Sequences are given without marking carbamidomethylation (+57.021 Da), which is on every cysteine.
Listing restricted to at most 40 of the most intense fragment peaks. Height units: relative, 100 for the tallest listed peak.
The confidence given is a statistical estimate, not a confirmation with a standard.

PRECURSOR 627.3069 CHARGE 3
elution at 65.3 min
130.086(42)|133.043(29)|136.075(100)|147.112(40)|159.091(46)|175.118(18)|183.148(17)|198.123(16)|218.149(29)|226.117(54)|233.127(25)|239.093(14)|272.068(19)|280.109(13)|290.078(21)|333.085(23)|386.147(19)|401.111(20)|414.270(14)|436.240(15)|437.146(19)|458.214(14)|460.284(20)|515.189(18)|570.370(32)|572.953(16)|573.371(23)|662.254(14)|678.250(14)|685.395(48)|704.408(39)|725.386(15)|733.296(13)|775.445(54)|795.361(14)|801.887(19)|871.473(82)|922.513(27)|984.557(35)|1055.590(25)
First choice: YPQCEFALWDRPVAK
Reliability: 99%
Modifications: only the fixed ones
Elemental formula: C87H126N22O23S
Monoisotopic mass: 1878.9087 Da
Mass error: -5.2 ppm
Backbone bonds with an ion: 10 of 14
Source protein: DNA topoisomerase 1 (topA, A0A0K2G8P4)
Position in protein: 731-745
Organism: Nitrospira moscoviensis
Measured neutral mass: 1878.899 Da
Order not shown by the fragments: P2-E5, P12-V13
Peak assignments: 130.086 (y_1-17), 133.043 (Imm-C(cam)), 136.075 (Imm-Y), 147.112 (y_1), 159.091 (Imm-W), 198.123 (int(PQ-28)), 218.149 (y_2), 226.117 (int(PQ)), 233.127 (a_2), 272.068 (int(CE-18)), 290.078 (int(CE)), 386.147 (int(PQC)), 414.270 (y_4), 436.240 (y_7^2), 437.146 (int(CEF)), 458.214 (int(WDR)), 515.189 (int(PQCE)), 570.370 (y_5), 572.953 (y_14^3), 662.254 (int(PQCEF)), 678.250 (b_5), 685.395 (y_6), 733.296 (int(PQCEFA)), 801.887 (y_13-17^2), 871.473 (y_7), 984.557 (y_8), 1055.590 (y_9)

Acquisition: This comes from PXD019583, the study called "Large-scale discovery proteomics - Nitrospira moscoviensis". The biological source of the sample is Nitrospira moscoviensis. Sample details: run type: fraction series; strain: M-1; genome: NZ_CP011801.1; material: cells; medium: NOB mineral salts medium with nitrite; setting: membrane bioreactor, steady state; extract: soluble protein fraction, high pH reversed-phase fractionated; fraction: high pH fraction 6. Digestion: trypsin. For these measurements the instrument was Q Exactive.